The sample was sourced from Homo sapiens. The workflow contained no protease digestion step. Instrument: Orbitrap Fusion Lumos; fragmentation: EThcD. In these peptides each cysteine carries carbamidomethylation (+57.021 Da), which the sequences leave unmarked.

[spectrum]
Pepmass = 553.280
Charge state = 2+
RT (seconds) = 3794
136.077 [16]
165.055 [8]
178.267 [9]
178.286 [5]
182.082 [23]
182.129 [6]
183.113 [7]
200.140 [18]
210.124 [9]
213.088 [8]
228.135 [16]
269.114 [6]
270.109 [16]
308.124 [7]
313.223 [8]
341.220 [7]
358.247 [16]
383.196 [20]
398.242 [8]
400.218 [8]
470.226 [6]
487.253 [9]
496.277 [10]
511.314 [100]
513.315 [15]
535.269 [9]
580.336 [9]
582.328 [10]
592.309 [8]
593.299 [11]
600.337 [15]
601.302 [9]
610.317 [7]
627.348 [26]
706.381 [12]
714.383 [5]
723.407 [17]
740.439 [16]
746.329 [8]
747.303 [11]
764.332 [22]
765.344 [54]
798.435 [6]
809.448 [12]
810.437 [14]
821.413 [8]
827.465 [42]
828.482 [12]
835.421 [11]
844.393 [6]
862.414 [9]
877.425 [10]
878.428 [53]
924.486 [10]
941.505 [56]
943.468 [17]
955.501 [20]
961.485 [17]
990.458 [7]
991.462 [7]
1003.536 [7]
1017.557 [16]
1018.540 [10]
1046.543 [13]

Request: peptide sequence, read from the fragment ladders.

Precursor at m/z 553.280 and 2+, hence neutral mass 1104.545 Da.

y ions: C-terminus first, starting mass water plus a proton (19.018):
y1 182.082: +163.064 = Y
y? 765.344: +583.262 = a gap that this step does not resolve
y? 878.428: +113.084 = L/I
Last y ion to whole peptide (MH+): 227.12 = perhaps A + R, or L/I + N, or Q + V (order unknown)

b series, read from the N-terminus, starting from a proton (1.007):
b2 228.135: +227.128 = perhaps A + R, or L/I + N, or Q + V (order unknown)
b3 341.220: +113.085 = L/I
b4 398.242: +57.022 = G
b6 610.317: +212.075 = perhaps D + P (order unknown)
b7 723.407: +113.090 = L/I
b8 810.437: +87.030 = S
b9 924.486: +114.049 = N
Remaining mass between the last b ion and MH+ - H2O: 163.06 = Y

These singly charged ions give only part of the sequence: (227.128 Da)LG(212.075 Da)LSNY. I and L are not distinguished.

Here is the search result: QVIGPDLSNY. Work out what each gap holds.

QV weighs 227.127, for the gap of 227.128.
PD weighs 212.080, for the gap of 212.075.
The whole peptide comes to 1104.545 Da, against 1104.545 measured.

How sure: firm, 99%
Fragment annotation:
m/z 182.082: y1
m/z 765.344: y7
m/z 878.428: y8
m/z 862.414: z8
m/z 961.485: z9
m/z 228.135: b2
m/z 341.220: b3
m/z 398.242: b4
m/z 610.317: b6
m/z 723.407: b7
m/z 810.437: b8
m/z 924.486: b9
m/z 358.247: c3
m/z 627.348: c6
m/z 740.439: c7
m/z 827.465: c8
m/z 941.505: c9
m/z 210.124: b2-H2O
m/z 592.309: b6-H2O
m/z 593.299: b6-NH3
m/z 706.381: b7-NH3
m/z 511.314: c5-H
m/z 200.140: a2
m/z 313.223: a3
m/z 582.328: a6
m/z 213.088: int PD
m/z 270.109: int GPD
m/z 383.196: int IGPD
m/z 136.077: imm Y